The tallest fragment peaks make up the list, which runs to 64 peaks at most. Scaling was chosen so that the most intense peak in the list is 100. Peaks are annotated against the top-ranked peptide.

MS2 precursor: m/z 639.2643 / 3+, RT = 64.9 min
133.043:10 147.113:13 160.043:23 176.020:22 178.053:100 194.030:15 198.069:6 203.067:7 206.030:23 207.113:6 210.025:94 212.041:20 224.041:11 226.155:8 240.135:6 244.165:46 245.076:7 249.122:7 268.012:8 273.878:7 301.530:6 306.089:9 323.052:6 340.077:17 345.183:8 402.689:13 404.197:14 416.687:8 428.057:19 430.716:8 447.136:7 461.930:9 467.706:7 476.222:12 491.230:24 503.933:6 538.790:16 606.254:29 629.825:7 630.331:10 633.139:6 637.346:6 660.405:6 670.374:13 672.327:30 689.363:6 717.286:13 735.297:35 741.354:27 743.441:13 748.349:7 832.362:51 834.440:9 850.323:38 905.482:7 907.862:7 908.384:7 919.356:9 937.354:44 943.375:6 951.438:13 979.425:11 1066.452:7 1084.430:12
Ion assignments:
y1 +K 147.11
y2 +P 244.17
y3 +C[Carbamidomethyl] 404.20
y4 +S 491.23
y5 +D 606.25
y6 +E 735.30
y7 +D 850.32
y8 +S 937.35
y9 +F 1084.43
y15²⁺ 907.86
b6 672.33
b7 +C[Carbamidomethyl] 832.36
b7²⁺ 416.69
b8 +F 979.43
b9 +S 1066.45
y2-H2O 226.16
y6-H2O 717.29
y8-H2O 919.36
a8 951.44
int(SDED) 447.14
immonium C(cam) 133.04
Proposed peptides:
1) TGLREDC[Carbamidomethyl]FSDEDSC[Carbamidomethyl]PK, 0.99
PTMs: carbamidomethylation on C7 and carbamidomethylation on C14
Chemical formula: C76H118N22O32S2
Calculated monoisotopic mass: 1914.7724 Da
Precursor mass error: -0.7 ppm
Share of listed intensity explained: 41%
Backbone bonds with an ion: 11 of 15
Residues the ladder does not order: G2-D6

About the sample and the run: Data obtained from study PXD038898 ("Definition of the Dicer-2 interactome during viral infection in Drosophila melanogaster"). Sample organism: Drosophila melanogaster. The sample: material: whole adult flies; extract: anti-GFP immunoprecipitate. Proteins were proteolysed with trypsin. Acquired on Q Exactive.